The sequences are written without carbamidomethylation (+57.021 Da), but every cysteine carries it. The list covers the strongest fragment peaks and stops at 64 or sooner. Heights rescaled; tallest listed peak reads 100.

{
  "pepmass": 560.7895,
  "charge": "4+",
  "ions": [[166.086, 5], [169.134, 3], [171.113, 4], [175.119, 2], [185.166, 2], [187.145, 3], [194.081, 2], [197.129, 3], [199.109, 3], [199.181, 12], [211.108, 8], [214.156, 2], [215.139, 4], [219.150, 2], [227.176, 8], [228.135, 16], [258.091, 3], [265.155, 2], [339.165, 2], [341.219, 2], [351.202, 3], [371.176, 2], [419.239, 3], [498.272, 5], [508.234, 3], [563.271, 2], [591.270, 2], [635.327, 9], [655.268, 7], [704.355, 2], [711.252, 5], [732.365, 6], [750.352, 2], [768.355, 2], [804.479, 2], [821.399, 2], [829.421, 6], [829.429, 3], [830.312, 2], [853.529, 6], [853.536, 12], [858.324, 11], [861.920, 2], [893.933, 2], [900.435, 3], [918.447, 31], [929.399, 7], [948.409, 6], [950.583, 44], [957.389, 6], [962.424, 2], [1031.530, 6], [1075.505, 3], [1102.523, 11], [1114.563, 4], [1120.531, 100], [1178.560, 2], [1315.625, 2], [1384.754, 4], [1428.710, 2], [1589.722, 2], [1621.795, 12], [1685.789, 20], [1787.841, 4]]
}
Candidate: VQLLTPCLHM[+15.9949]LPADHFGFK
How sure: 99%
PTMs: oxidation on M10; Theoretical neutral mass: 2239.1282 Da; Precursor error: +0.3 ppm; Backbone bonds with an ion: 14 of 18; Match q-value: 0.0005; Protein: Lysine--tRNA ligase, cytoplasmic (KRS1, P15180); Taxon: Saccharomyces cerevisiae; Neutral mass: 2239.129 Da
Matched peaks:
b2-NH3	211.11
b2	228.14
b3	341.22
y3	351.20
int. PCL	371.18
y4	498.27
int. PCLH	508.23
y5	635.33
int. PCLHM[+15.9949]	655.27
y6	750.35
int. PCLHM[+15.9949]L	768.36
y7	821.40
y15-CH4SO(2+)	861.92
y15(2+)	893.93
y8-H2O	900.44
y8	918.45
y9	1031.53
y10-CH4SO	1114.56
y10	1178.56
y11	1315.63
y12	1428.71
y14-CH4SO	1621.80
y14	1685.79

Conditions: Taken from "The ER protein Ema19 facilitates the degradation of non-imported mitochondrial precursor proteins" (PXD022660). Organisms in this study: Chlamydomonas reinhardtii and Saccharomyces cerevisiae. Sample details: material: cell lysate; medium: full medium with 2% glucose; extract: GFP-Trap co-immunoprecipitation, on-bead tryptic digest. Digestion was done with trypsin. Note that the instrument was Q Exactive HF. Note that fragments of known charge are reported as if singly charged.